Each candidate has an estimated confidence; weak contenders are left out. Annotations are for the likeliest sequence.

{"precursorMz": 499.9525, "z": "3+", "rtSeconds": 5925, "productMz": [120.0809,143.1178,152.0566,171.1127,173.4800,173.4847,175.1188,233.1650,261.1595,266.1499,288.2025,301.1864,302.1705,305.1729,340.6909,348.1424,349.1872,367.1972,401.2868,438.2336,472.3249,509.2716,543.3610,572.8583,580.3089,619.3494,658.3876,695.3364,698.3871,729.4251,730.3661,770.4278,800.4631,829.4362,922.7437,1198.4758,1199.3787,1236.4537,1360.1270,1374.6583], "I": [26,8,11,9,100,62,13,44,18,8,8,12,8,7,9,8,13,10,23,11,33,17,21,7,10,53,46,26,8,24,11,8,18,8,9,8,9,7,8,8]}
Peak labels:
  175.1188 y_1
  288.2025 y_2
  401.2868 y_3
  472.3249 y_4
  543.3610 y_5
  658.3876 y_6
  729.4251 y_7
  800.4631 y_8
  619.3494 y_13(2+)
  261.1595 b_2
  698.3871 b_7
  233.1650 a_2
  266.1499 int PPA
  367.1972 int PPAT
  438.2336 int PPATA
  509.2716 int PPATAA
  120.0809 F immonium
Proposed sequence: FLPPATAAADAALLR (confidence 99%)
Mods: none | Elemental formula: C69H112N18O19 | Bond coverage: 9 of 14 | Protein match: Glutathione synthetase (CHLRE_17g708800v5, A0A2K3CPI0) | Location: 334-348 | Measured neutral mass: 1496.836 Da

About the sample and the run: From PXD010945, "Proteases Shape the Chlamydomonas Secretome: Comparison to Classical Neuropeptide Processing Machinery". The sample under study is from Chlamydomonas reinhardtii. Sample details: material: soluble secretome of mating gametes; extract: SDS-PAGE gel slice, tryptic digest. Digestion enzyme: trypsin. Instrument: Orbitrap Fusion (fragmentation by HCD).